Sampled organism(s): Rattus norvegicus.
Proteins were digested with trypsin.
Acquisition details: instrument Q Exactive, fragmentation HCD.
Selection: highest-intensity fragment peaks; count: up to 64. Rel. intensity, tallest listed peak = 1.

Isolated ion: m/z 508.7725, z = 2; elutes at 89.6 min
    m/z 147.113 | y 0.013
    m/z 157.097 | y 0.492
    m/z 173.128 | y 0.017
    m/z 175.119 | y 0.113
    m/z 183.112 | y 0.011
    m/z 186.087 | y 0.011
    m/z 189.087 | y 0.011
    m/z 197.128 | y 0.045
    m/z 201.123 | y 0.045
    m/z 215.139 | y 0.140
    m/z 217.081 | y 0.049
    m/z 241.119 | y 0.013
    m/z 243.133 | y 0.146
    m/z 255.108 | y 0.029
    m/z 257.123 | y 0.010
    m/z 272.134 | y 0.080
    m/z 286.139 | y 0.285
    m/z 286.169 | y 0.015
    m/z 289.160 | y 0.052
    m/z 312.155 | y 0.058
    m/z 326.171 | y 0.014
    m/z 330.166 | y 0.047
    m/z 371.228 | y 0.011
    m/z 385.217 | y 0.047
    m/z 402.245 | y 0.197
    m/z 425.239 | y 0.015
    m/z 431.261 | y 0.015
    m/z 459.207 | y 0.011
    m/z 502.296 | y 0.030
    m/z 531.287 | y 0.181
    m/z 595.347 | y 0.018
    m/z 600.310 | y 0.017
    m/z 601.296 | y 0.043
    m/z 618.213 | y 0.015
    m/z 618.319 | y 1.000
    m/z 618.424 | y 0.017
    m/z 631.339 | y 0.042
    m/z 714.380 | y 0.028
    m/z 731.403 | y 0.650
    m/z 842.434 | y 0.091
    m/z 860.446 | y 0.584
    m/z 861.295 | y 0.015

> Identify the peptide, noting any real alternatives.
(+43.01)-IEISELNR
Estimated probability: 90%

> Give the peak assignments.
b1 157.097
int IS-CO 173.128
y1 175.119
int IS-H2O 183.112
int SE-CO 189.087
int IS 201.123
int EI-CO 215.139
int SE 217.081
int EI 243.133
y2-NH3 272.134
b2 286.139
y2 289.160
int EIS-H2O 312.155
int EIS 330.166
a3 371.228
y3-NH3 385.217
y3 402.245
int EISE 459.207
y4 531.287
y5-H2O 600.310
y5-NH3 601.296
y5 618.319
y6-NH3 714.380
y6 731.403
y7 860.446

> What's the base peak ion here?
mz=618.319; ion=y5; description=the last 5 residues (SELNR), charge 1+

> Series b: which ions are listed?
b1 and b2.

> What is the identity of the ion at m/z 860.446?
What appears at m/z 860.446 is y7, namely the last 7 residues (EISELNR), charge 1+.